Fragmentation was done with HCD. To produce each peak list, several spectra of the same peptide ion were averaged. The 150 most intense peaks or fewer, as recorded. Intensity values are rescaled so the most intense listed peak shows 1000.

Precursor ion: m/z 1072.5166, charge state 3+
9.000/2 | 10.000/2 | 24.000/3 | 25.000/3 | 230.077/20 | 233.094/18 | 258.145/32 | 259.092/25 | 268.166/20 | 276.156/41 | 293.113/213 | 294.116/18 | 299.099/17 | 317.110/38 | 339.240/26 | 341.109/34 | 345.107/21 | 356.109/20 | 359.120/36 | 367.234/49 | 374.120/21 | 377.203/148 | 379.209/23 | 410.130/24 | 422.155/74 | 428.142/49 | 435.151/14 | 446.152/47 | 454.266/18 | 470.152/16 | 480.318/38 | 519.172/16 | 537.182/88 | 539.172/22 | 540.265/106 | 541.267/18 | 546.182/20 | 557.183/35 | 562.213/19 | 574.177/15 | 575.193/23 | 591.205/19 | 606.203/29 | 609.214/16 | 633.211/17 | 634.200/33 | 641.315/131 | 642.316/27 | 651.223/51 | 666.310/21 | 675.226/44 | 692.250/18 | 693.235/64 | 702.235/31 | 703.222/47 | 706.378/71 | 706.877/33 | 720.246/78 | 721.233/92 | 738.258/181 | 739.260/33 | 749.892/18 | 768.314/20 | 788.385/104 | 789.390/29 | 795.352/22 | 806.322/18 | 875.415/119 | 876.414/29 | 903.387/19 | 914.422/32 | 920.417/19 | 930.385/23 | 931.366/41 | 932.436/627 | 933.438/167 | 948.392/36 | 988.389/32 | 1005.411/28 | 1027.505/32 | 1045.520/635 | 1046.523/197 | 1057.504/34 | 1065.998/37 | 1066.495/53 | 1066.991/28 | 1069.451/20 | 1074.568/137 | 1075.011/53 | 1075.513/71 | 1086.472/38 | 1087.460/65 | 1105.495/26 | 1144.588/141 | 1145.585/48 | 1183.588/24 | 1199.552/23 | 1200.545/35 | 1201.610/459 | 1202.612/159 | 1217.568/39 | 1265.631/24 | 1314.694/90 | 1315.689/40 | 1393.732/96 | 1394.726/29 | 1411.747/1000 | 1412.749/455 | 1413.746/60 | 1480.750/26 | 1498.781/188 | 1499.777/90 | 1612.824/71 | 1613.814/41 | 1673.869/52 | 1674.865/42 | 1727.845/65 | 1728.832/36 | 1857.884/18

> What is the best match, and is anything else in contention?
MGGFNLKYRYEEDNSPLGVIGSFTYTEK
Estimated confidence: confident

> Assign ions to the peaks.
276.156 → y2
377.203 → y3
540.265 → y4
641.315 → y5
788.385 → y6
875.415 → y7
932.436 → y8
1045.520 → y9
1144.588 → y10
1201.610 → y11
1314.694 → y12
1411.747 → y13
706.378 → y13++
1498.781 → y14
749.892 → y14++
1612.824 → y15
1727.845 → y16
1075.011 → y19++
258.145 → y2-H2O
914.422 → y8-H2O
1027.505 → y9-H2O
1393.732 → y13-H2O
1065.998 → y19-H2O++
230.077 → int DN
259.092 → int EE
268.166 → int PLG
293.113 → int YE
299.099 → int DNS-H2O
317.110 → int DNS
341.109 → int EDN-H2O
356.109 → int EED-H2O
359.120 → int EDN
367.234 → int PLGV
374.120 → int EED
422.155 → int YEE
446.152 → int EDNS
480.318 → int PLGVI
537.182 → int YEED
294.116 → int YE iso1
541.267 → y4 iso1
642.316 → y5 iso1
706.877 → y13++ iso1
789.390 → y6 iso1
876.414 → y7 iso1
933.438 → y8 iso1
1046.523 → y9 iso1
1066.495 → y19-H2O++ iso1
1066.991 → y19-H2O++ iso2
1075.513 → y19++ iso1
1145.585 → y10 iso1
1202.612 → y11 iso1
1315.689 → y12 iso1
1394.726 → y13-H2O iso1
1412.749 → y13 iso1
1413.746 → y13 iso2
1499.777 → y14 iso1
1613.814 → y15 iso1
1728.832 → y16 iso1

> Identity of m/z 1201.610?
m/z 1201.610 represents y11, namely the last 11 residues (GVIGSFTYTEK), charge 1+.

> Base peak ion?
At m/z 1411.747: y13, corresponding to the last 13 residues (PLGVIGSFTYTEK), charge 1+.